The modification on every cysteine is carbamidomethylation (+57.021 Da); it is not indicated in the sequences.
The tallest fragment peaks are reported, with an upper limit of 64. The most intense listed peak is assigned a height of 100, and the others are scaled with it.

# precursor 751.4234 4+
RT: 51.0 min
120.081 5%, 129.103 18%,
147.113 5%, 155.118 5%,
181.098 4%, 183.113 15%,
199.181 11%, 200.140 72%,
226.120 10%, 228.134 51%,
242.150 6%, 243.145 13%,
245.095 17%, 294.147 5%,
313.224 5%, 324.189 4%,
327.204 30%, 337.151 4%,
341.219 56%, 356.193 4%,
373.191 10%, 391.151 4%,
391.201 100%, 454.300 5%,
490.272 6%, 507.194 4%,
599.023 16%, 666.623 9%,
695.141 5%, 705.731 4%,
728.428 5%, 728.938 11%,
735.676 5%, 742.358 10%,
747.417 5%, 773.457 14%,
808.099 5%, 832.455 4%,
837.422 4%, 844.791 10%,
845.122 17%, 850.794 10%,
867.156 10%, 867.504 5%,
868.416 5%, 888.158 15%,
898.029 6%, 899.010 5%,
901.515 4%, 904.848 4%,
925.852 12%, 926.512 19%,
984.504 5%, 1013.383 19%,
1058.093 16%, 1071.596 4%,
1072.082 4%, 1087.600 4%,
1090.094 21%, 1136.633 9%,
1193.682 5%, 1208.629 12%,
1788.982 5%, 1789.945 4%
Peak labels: 147.113 [y1+] | 294.147 [y2+] | 391.201 [y3+] | 490.272 [y4+] | 773.457 [y7+] | 901.515 [y8+] | 728.428 [y13++] | 898.029 [y16++] | 599.023 [y16+++] | 1090.094 [y20++] | 888.158 [y24+++] | 925.852 [y25+++] | 228.134 [b2+] | 341.219 [b3+] | 454.300 [b4+] | 1208.629 [b11+] | 129.103 [y1-H2O+] | 327.204 [y3-CH4SO+] | 373.191 [y3-H2O+] | 1058.093 [y20-CH4SO++] | 324.189 [b3-NH3+] | 200.140 [a2+] | 313.224 [a3+] | 242.150 [int IQ] | 243.145 [int NK] | 245.095 [int PM(ox)] | 356.193 [int IQN]
Proposed peptides: {"NLLIQNKPGDDPNKIVDKVQGLLVPM(ox)K": "fairly high, 90%"}
PTMs: oxidation on M26 | Formula: C133H228N36O40S | Calculated mass: 3001.6634 Da | Error: +0.4 ppm | Matched intensity: 66% | Backbone bonds with an ion: 12 of 26 | Precursor neutral mass: 3001.664 Da

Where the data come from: The biological source of the sample is Homo sapiens. The digest was prepared with trypsin. Fragmentation by HCD.